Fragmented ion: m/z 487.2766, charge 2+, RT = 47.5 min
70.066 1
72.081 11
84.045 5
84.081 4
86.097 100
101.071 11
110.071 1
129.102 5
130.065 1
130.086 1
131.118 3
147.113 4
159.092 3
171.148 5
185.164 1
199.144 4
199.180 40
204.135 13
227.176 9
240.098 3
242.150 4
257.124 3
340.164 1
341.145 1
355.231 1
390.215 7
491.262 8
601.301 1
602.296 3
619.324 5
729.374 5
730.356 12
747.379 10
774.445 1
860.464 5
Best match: LLQQTWGK
Match confidence: 99%
Also possible: none
Modifications: none
Precursor error: -0.6 ppm
Bond coverage: 7 of 7
Taxon: Taeniopygia guttata
Observed mass: 972.539 Da
Order not fixed by the main ion series: none
Explained peaks:
86.10: immonium L/I
199.18: a2
204.14: y2
730.36: y6-NH3
101.07: immonium Q
747.38: y6
227.18: b2
491.26: y4
390.22: y3
860.46: y7
619.32: y5
129.10: y1-H2O
729.37: y6-H2O
84.05: immonium Q-NH3
84.08: immonium K-NH3
147.11: y1
242.15: internal-LQ
159.09: immonium W
602.30: y5-NH3
257.12: internal-QQ
130.09: y1-NH3
355.23: b3

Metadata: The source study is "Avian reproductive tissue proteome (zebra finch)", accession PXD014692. The sample material stems from Taeniopygia guttata. Conditions of this sample: run type: fraction series; extract: RIPA buffer protein extract, SDS-PAGE in-gel tryptic digest. Proteins were digested with trypsin. Tandem mass spectra were obtained on Q Exactive by means of HCD fragmentation.